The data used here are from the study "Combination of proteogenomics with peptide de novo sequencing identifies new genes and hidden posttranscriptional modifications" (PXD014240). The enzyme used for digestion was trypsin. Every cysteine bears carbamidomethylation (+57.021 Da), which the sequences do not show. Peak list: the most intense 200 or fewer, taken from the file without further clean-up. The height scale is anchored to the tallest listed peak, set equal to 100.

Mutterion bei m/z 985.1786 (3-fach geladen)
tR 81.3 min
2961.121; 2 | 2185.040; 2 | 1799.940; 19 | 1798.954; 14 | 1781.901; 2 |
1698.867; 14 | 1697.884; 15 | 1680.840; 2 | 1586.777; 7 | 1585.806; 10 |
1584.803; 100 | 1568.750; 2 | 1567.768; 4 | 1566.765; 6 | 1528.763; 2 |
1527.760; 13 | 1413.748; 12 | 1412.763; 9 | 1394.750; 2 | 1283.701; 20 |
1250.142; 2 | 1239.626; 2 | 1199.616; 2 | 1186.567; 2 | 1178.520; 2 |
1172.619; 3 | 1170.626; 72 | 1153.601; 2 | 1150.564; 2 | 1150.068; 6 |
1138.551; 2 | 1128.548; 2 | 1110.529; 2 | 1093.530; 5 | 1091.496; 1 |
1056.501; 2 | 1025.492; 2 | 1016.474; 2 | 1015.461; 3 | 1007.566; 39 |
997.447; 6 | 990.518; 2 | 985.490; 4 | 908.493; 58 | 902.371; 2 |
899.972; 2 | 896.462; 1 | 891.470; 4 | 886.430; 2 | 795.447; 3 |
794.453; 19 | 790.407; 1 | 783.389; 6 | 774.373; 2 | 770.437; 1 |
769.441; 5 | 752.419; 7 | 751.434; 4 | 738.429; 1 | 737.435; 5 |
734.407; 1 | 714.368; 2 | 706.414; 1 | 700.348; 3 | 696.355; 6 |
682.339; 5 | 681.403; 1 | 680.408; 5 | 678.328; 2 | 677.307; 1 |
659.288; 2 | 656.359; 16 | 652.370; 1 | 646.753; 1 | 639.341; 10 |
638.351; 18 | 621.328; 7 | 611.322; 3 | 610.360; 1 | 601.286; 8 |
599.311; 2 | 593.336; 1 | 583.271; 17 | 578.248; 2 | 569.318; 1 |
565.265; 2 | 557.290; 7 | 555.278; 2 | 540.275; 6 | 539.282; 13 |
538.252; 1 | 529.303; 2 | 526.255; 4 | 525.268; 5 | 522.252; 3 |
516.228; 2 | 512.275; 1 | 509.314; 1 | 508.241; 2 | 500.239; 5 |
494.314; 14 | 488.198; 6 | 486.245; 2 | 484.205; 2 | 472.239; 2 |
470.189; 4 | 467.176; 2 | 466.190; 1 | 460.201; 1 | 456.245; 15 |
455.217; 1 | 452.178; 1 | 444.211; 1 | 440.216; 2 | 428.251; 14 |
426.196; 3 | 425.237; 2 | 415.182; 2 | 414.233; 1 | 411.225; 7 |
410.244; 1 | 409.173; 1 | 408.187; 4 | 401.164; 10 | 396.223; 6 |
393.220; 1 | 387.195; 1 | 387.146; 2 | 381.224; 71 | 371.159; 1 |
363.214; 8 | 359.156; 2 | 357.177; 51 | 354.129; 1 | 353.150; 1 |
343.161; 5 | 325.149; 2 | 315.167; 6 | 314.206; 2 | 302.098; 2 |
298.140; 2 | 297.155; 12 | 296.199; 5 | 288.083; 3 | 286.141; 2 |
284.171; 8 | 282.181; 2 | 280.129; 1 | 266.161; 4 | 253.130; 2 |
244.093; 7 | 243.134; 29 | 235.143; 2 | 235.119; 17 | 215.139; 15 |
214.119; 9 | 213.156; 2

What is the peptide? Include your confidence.
LENVTVLGDDVTIGDEIYVNGGSVLPHK
Confidence in the match: almost certain, 99%

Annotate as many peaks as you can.
214.119: internal NV, 215.139: a2, 235.119: internal PH, 243.134: b2, 244.093: internal EN, 266.161: y2-18, 284.171: y2, 286.141: internal LGD, 288.083: internal GDD, 296.199: internal TVL-18, 297.155: internal NVT-18, 302.098: internal GDE, 314.206: internal TVL, 315.167: internal NVT, 325.149: internal ENV-18, 343.161: internal ENV, 357.177: b3, 363.214: y3-18, 381.224: y3, 401.164: internal LGDD, 414.233: internal NVTV, 415.182: internal IGDE, 428.251: a4, 444.211: internal ENVT, 456.245: b4, 494.314: y4, 539.282: b5-18, 540.275: b5-17, 557.290: b5, 638.351: b6-18, 639.341: b6-17, 656.359: b6, 680.408: y6, 737.435: y7, 751.434: b7-18, 752.419: b7-17, 769.441: b7, 794.453: y8, 891.470: y9-17, 899.972: y17^2, 908.493: y9, 990.518: y10-17, 1007.566: y10, 1056.501: b10, 1138.551: b11-17, 1153.601: y11-17, 1170.626: y11, 1239.626: b12-17, 1283.701: y12, 1394.750: y13-18, 1412.763: y13, 1527.760: y14, 1528.763: y14 iso1, 1566.765: y15-18, 1567.768: y15-18 iso1, 1584.803: y15, 1585.806: y15 iso1, 1680.840: y16-17, 1697.884: y16, 1781.901: y17-17, 1798.954: y17, 2185.040: y21

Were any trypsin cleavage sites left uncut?
None present.

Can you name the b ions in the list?
b2, b3, b4, b5, b6, b7 and b10.

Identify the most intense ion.
The signal at m/z 1584.803 is annotated y15: the last 15 residues (GDEIYVNGGSVLPHK), charge 1+.